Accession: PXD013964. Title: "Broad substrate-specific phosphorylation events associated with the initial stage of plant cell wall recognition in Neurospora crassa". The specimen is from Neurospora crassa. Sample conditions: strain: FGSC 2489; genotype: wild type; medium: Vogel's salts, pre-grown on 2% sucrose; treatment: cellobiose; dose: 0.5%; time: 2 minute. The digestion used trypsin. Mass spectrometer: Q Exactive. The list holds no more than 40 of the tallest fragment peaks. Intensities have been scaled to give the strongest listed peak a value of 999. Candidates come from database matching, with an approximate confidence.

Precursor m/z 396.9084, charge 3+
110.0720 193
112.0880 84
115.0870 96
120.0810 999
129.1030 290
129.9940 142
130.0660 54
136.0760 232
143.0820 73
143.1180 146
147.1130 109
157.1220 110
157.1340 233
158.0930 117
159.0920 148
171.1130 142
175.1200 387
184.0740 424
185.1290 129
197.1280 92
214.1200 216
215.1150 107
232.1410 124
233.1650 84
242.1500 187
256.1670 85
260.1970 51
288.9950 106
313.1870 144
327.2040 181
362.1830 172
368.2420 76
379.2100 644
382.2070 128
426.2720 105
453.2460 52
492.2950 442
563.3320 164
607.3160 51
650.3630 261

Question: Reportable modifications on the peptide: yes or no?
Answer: Negative.

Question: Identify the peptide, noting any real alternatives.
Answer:
* VAAALLSAIFGR (confidence 0.99)

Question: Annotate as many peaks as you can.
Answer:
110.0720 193 ?
112.0880 84 R-NH3 immonium
115.0870 96 int. AA-CO
120.0810 999 F immonium
129.1030 290 ?
129.9940 142 ?
130.0660 54 ?
136.0760 232 ?
143.0820 73 int. AA
143.1180 146 a2
147.1130 109 ?
157.1220 110 ?
157.1340 233 int. AL-CO
158.0930 117 y1-NH3
159.0920 148 ?
171.1130 142 b2
175.1200 387 y1
184.0740 424 ?
185.1290 129 int. AL
197.1280 92 ?
214.1200 216 int. AAA
215.1150 107 y2-NH3
232.1410 124 y2
233.1650 84 ?
242.1500 187 b3
256.1670 85 int. AAL
260.1970 51 ?
288.9950 106 ?
313.1870 144 b4
327.2040 181 int. AAAL
362.1830 172 y3-NH3
368.2420 76 ?
379.2100 644 y3
382.2070 128 ?
426.2720 105 b5
453.2460 52 ?
492.2950 442 y4
563.3320 164 y5
607.3160 51 ?
650.3630 261 y6

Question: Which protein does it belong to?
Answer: Glycogen debranching enzyme (NCU00743, Q7SED5), residues 389 to 400.